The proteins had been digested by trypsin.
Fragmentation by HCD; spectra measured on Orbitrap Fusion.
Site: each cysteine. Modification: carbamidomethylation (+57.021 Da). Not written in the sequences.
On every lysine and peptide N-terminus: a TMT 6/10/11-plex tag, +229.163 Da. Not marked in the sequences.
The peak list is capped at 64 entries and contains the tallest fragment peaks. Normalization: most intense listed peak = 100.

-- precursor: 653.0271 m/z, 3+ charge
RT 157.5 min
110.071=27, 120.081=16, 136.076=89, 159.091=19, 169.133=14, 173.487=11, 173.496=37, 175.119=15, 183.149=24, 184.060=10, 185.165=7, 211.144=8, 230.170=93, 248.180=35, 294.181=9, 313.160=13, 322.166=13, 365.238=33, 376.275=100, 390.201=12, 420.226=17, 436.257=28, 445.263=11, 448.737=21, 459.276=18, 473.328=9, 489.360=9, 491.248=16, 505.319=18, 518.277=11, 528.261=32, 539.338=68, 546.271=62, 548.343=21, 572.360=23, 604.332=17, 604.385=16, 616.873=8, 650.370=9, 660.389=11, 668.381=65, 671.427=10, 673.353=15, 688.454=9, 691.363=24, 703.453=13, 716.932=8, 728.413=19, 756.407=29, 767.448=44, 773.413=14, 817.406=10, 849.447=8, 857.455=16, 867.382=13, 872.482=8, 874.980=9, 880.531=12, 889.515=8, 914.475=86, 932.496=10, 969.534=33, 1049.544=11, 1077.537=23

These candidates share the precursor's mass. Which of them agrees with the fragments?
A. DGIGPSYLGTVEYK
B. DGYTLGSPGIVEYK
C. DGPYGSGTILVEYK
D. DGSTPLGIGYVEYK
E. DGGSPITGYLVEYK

DGGSPITGYLVEYK, listed as E.

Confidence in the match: 99%
Ions assigned:
136.076  Imm-Y
183.149  internal PI-CO
211.144  internal PI
230.170  tag ion
376.275  y1
518.277  a4
528.261  b4-H2O
539.338  y2
546.271  b4
650.370  y3-H2O
668.381  y3
728.413  a6
756.407  b6
767.448  y4
857.455  b7
880.531  y5
914.475  b8
1049.544  a9
1077.537  b9